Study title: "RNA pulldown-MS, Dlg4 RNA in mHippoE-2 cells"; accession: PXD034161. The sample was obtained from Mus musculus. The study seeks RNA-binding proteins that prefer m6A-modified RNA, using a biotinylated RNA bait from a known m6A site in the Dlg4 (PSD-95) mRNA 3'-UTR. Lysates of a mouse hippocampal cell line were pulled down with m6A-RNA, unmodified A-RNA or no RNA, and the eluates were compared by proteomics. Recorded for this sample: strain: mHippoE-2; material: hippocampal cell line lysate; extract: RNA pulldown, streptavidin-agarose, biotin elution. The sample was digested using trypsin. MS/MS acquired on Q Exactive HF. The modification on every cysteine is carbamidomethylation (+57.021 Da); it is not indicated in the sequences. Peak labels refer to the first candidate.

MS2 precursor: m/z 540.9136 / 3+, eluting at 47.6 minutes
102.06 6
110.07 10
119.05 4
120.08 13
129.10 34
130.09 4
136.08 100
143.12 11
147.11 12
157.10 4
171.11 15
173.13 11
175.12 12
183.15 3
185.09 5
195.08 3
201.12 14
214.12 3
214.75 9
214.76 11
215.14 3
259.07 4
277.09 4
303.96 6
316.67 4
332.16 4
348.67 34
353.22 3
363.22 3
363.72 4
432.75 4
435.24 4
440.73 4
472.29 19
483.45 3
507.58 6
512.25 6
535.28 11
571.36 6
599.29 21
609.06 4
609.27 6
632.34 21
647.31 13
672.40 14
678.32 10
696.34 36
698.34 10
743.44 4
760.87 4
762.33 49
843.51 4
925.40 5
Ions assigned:
147.11 → y1
512.25 → y4
599.29 → y5
696.34 → y6
348.67 → y6 2+
647.31 → b5
762.33 → b6
925.40 → b7
129.10 → y1-H2O
130.09 → y1-NH3
201.12 → y2-NH3
535.28 → y5-CH4SO
632.34 → y6-CH4SO
678.32 → y6-H2O
316.67 → y6-CH4SO 2+
353.22 → b3-H2O
698.34 → b6-CH4SO
157.10 → PS-CO internal
185.09 → PS internal
259.07 → EM[+15.9949]-H2O internal
277.09 → EM[+15.9949] internal
332.16 → PSF internal
102.06 → immonium E
120.08 → immonium F
136.08 → immonium Y
What it could be:
- KLEM[+15.9949]EDYPSFM[+15.9949]AK, 99%
Elemental formula: C71H109N15O24S2 | Bonds covered: 6 of 12 | Taxon: Mus musculus | Precursor neutral mass: 1619.719 Da